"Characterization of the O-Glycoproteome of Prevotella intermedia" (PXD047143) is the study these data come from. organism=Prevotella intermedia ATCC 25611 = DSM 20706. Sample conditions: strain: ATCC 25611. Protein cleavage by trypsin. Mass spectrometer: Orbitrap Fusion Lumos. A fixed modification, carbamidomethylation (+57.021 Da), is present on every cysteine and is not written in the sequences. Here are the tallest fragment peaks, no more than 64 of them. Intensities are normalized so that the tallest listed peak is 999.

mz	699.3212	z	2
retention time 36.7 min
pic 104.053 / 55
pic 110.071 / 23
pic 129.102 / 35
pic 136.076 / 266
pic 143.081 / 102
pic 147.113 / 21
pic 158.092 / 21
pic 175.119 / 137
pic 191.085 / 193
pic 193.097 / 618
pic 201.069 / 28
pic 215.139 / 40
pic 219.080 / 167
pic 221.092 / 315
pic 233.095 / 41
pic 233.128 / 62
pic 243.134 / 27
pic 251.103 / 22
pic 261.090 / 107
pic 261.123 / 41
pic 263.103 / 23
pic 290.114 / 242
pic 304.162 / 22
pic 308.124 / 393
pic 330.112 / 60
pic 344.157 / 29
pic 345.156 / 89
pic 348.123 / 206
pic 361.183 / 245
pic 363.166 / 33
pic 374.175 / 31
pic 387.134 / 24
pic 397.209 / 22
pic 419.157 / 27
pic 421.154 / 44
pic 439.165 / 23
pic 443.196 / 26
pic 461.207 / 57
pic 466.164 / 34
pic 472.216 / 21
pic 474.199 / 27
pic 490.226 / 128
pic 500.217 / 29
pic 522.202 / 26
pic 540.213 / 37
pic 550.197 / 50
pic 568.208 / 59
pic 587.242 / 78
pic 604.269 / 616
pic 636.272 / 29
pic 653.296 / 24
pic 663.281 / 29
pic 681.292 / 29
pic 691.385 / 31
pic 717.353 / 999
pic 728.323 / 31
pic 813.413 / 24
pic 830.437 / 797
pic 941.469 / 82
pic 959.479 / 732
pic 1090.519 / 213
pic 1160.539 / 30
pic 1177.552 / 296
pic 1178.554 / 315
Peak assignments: 175.12 (y1) | 304.16 (y2) | 361.18 (y3) | 490.23 (y4) | 604.27 (y5) | 717.35 (y6) | 830.44 (y7) | 959.48 (y8) | 1090.52 (y9) | 1177.55 (y10) | 221.09 (b2) | 308.12 (b3) | 439.17 (b4) | 568.21 (b5) | 681.29 (b6) | 158.09 (y1-17) | 344.16 (y3-17) | 472.22 (y4-18) | 587.24 (y5-17) | 813.41 (y7-17) | 941.47 (y8-18) | 290.11 (b3-18) | 421.15 (b4-18) | 550.20 (b5-18) | 663.28 (b6-18) | 193.10 (a2) | 540.21 (a5) | 653.30 (a6) | 191.09 (internal SM-28) | 201.07 (internal SM-18) | 215.14 (internal EI-28) | 219.08 (internal SM) | 233.10 (internal ME-28) | 243.13 (internal EI) | 251.10 (internal YS) | 261.09 (internal ME) | 330.11 (internal SME-18) | 348.12 (internal SME) | 374.18 (internal MEI) | 461.21 (internal SMEI) | 104.05 (imm. M) | 136.08 (imm. Y) | 1178.55 (y10 13C)
Leading candidate: GYSMEIINEGER
P(correct): 99%
Modified residues: none
Bonds covered: 10 of 11
Observed mass: 1396.628 Da
Order not fixed by the main ion series: G1-Y2